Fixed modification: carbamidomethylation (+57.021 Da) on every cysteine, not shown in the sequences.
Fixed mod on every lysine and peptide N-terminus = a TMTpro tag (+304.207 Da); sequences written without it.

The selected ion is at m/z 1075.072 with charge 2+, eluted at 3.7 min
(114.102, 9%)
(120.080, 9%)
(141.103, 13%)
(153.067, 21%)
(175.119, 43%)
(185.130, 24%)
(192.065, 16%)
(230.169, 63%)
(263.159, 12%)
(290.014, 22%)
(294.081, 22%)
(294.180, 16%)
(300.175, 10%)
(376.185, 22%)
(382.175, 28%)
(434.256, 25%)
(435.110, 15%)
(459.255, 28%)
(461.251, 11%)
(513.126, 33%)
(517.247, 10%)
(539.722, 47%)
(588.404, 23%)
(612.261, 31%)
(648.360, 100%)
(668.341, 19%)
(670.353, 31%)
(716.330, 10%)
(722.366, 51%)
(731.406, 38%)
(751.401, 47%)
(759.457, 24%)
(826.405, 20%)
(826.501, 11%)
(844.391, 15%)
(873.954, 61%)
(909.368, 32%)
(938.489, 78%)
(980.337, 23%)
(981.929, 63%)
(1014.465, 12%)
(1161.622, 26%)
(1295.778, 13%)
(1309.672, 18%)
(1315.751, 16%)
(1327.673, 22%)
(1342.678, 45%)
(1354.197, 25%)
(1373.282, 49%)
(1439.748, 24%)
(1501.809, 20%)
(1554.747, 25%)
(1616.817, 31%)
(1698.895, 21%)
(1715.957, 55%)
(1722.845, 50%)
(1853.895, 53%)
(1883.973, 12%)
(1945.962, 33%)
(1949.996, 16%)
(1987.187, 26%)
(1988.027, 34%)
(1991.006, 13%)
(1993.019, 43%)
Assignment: EVDGEGKPYYEVR (very strong, 99%)
Calculated mass: 2148.1348 Da
Intensity explained: 25%
Species: Homo sapiens
Fragment ions: {"y1+": 175.12, "b1+": 434.26, "b3+": 648.36, "y10++": 751.40, "y6+": 826.41, "b10++": 873.95, "b11++": 938.49, "y8+": 1315.75, "y10+": 1501.81, "y11+": 1616.82, "y12-NH3+": 1698.90}

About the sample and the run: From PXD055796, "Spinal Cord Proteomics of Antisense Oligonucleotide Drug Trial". Organism of origin: Homo sapiens. The sample: run type: fraction series; material: spinal cord tissue; extract: high-pH reversed-phase peptide fraction; fraction: 54. The digesting enzyme was trypsin. Data were collected with HCD fragmentation on Orbitrap Astral.